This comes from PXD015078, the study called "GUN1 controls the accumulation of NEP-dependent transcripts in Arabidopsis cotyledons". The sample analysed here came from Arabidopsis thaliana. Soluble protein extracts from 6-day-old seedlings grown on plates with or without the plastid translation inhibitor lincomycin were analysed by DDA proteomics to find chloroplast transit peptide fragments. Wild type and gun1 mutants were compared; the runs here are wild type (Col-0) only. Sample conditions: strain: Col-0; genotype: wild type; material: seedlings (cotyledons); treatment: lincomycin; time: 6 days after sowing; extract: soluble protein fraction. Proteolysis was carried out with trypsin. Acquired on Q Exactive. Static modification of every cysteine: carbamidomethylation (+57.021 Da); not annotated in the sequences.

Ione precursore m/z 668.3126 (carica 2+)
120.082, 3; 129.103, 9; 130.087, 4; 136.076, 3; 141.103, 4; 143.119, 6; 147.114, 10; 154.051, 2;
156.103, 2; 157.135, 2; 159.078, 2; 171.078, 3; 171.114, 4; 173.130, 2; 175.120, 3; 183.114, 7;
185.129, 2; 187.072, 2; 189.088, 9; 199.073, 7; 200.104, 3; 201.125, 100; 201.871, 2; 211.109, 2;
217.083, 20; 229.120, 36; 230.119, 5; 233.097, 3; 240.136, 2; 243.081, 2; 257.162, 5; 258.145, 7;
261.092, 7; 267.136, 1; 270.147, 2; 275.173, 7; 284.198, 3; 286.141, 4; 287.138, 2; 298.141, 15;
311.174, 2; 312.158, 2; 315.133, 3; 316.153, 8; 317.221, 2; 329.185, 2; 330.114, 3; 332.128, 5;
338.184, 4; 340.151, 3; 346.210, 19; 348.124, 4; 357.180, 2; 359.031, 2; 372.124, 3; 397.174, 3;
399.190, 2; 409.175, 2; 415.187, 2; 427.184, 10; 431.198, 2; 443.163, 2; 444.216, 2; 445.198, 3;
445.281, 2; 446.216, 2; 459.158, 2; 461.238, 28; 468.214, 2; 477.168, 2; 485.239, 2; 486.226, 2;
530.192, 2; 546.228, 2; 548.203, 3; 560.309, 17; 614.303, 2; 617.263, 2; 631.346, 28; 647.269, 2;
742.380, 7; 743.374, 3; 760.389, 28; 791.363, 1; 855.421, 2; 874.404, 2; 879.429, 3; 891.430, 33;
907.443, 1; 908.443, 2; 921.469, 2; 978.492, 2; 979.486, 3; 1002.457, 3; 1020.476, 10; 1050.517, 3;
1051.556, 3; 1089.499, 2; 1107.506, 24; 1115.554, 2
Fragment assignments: [(201.125, "a2"), (229.120, "b2"), (891.430, "y8"), (631.346, "y6"), (461.238, "y4"), (760.389, "y7"), (1107.506, "y10"), (217.083, "internal-SE"), (346.210, "y3"), (560.309, "y5"), (298.141, "b3-H2O"), (1020.476, "y9"), (147.114, "y1"), (427.184, "b4-H2O"), (189.088, "internal-SE-CO"), (129.103, "y1-H2O"), (316.153, "b3"), (258.145, "y2-NH3"), (275.173, "y2"), (742.380, "y7-H2O"), (199.073, "internal-SE-H2O"), (261.092, "internal-EM"), (143.119, "internal-AV-CO"), (332.128, "internal-MEA"), (257.162, "y2-H2O"), (130.087, "y1-NH3"), (171.114, "internal-AV"), (286.141, "internal-AVD"), (348.124, "internal-SEM"), (445.198, "b4"), (200.104, "internal-AQ"), (1002.457, "y9-H2O"), (233.097, "internal-EM-CO"), (330.114, "internal-SEM-H2O"), (315.133, "internal-DAQ"), (444.216, "y4-NH3"), (187.072, "internal-DA"), (477.168, "internal-SEME"), (159.078, "internal-DA-CO"), (357.180, "internal-AVDA"), (1089.499, "y10-H2O"), (431.198, "internal-MEAV"), (415.187, "internal-EAVD"), (243.081, "internal-EM-H2O"), (329.185, "y3-NH3"), (211.109, "b2-H2O"), (446.216, "y8++"), (874.404, "y8-NH3")]
Peptide matches:
- DLSEMEAVDAQK, firm, 99%
Explained intensity: 81%
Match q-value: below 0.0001
Order not shown by the fragments: D1-L2